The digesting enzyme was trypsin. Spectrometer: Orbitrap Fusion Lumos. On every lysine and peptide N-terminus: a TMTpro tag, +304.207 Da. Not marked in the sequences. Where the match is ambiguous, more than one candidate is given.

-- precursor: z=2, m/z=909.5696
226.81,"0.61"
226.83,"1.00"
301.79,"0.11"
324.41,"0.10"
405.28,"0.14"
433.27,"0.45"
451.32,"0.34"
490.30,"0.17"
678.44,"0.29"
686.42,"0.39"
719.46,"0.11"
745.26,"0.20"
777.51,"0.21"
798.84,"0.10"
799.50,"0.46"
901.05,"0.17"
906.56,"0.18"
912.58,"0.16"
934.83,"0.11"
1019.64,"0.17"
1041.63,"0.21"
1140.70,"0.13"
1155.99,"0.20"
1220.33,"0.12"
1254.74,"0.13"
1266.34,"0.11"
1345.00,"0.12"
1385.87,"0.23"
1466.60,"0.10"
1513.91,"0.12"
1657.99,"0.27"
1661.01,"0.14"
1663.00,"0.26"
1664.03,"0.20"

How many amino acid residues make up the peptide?
A total of 11 residues.

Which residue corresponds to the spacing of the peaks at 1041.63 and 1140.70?
The gap is 99.07, which matches valine (V), residue mass 99.07.

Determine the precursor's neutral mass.
(m/z − 1.00728) × 2 = 1817.125 Da.

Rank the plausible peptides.
QGPVILEVNLK
Assignment confidence: very high

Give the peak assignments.
405.28 a1, 433.27 b1, 451.32 y1, 490.30 b2, 678.44 y3, 686.42 b4, 777.51 y4, 799.50 b5, 901.05 p-NH3 2+, 906.56 y5, 912.58 b6, 1019.64 y6, 1041.63 b7, 1140.70 b8, 1254.74 b9, 1385.87 y10